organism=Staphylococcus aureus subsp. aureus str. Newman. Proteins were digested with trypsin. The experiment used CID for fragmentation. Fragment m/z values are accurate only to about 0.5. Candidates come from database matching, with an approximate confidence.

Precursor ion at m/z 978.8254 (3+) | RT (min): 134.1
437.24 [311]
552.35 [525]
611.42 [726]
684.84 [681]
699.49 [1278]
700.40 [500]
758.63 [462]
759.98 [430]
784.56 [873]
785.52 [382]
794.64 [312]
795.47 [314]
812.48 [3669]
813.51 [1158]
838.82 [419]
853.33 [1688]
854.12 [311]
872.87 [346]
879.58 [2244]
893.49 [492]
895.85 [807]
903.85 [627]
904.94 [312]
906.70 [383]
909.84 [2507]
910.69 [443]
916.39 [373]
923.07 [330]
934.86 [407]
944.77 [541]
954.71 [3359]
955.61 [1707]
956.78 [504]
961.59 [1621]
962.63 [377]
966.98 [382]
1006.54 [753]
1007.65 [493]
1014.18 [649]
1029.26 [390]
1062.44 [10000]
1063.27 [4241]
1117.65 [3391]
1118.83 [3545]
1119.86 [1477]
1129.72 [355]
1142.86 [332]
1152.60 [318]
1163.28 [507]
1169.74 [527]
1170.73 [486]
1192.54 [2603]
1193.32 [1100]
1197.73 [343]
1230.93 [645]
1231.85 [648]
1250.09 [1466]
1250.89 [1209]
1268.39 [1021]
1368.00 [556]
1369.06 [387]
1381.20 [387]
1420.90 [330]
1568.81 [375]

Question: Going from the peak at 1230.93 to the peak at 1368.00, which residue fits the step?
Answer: The gap is 137.07, which matches histidine (H), residue mass 137.06.

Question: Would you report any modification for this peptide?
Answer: No, none to report.

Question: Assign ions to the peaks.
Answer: 437.24 [b4+], 552.35 [b5+], 611.42 [y5+], 699.49 [b6+], 700.40 [b6+ isotope], 758.63 [y6+], 784.56 [b13++ or a7+], 812.48 [b7+], 813.51 [b7+ isotope], 853.33 [b14++], 879.58 [y21+++], 903.85 [y14++], 909.84 [b15++], 954.71 [y8+], 955.61 [y8+ isotope], 1062.44 [y17++], 1117.65 [y9+], 1118.83 [y18++], 1129.72 [b10+], 1192.54 [y19++], 1230.93 [y10+], 1250.09 [y20++], 1368.00 [y11+], 1369.06 [y11+ isotope], 1420.90 [b12+]

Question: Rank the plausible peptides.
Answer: GIEHDFIPGYYQFHIYPVFPIPER
Est. probability: 0.99

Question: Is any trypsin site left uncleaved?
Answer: None present.

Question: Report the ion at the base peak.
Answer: m/z 1062.44 = y17++; the last 17 residues (PGYYQFHIYPVFPIPER), charge 2+.